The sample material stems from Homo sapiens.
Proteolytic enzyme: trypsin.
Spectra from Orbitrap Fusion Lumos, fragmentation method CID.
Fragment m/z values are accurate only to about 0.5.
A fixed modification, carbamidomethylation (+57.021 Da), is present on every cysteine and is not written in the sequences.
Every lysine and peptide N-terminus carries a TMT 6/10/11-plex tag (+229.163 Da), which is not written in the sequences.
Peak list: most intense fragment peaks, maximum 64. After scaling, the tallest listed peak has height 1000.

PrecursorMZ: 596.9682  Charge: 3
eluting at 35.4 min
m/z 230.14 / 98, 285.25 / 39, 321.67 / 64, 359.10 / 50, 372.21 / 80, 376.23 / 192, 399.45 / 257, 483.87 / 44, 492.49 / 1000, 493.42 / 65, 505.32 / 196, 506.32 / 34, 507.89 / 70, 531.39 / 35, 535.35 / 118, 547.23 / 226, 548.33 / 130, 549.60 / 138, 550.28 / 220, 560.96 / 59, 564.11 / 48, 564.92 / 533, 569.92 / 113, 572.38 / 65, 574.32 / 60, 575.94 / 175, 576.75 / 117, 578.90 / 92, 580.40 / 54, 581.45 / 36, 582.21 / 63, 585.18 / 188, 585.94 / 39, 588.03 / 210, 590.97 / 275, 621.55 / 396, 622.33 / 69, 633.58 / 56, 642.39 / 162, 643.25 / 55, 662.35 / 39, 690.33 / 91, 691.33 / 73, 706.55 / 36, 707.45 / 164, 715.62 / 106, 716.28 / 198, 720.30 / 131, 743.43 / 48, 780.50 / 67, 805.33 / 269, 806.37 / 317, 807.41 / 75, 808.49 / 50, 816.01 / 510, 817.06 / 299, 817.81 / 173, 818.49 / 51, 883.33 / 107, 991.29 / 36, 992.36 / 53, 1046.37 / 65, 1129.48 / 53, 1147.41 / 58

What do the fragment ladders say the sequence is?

Precursor: m/z 596.9682; charge: 3+; neutral mass: 1787.883 Da.

For the y series, read from the C-terminus and start from water plus a proton (19.018):
y1 376.23: +357.21 = K(+229.16)
y2 505.32: +129.09 = E
y3 642.39: +137.07 = H
y4 743.43: +101.04 = T
Interval from the last y ion to the full peptide (MH+): 1045.46 = a gap (residues unknown)

With a proton (1.007) as the starting point, the b ladder from the N-terminus reads:
b 720.30: +719.29 = a gap (residues unknown)
b 883.33: +163.03 = Y
b 1046.37: +163.04 = Y
b 1147.41: +101.04 = T
Going from the last b ion to the whole peptide (MH+ minus water): 623.47 = a gap (residues unknown)

These steps get as far as (719.29 Da)YYTHEK, leaving the gaps open.

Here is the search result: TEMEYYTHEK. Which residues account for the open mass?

719.29: (tmt)-TEME, 719.336 by calculation
Whole peptide: calculated 1787.881 Da, measured 1787.883.

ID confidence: 0.99
Peak assignments:
376.23	y1
505.32	y2
642.39	y3
321.67	y3^2
743.43	y4
372.21	y4^2
535.35	y6^2
720.30	b4
883.33	b5
1046.37	b6
1147.41	b7
707.45	b9^2
1129.48	b7-18
506.32	y2 M+1
643.25	y3 M+1